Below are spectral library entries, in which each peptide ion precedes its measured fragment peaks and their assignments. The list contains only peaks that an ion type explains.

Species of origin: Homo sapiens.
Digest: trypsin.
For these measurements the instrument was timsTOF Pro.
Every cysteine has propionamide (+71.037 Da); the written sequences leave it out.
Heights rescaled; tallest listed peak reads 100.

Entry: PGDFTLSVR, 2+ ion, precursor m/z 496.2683
270.109 14 b3
344.192 4 y3-NH3
361.218 10 y3
364.150 2 int DFT
389.181 3 a4
417.181 3 b4
457.279 5 y4-NH3
474.305 18 y4
487.258 2 parent-H2O²⁺
500.216 4 b5-H2O
557.340 3 y5-H2O
575.352 49 y5
704.402 3 y6-H2O
705.401 3 y6-NH3
722.418 58 y6
837.446 43 y7
876.457 12 y8-H2O
894.466 100 y8
P(correct): 99%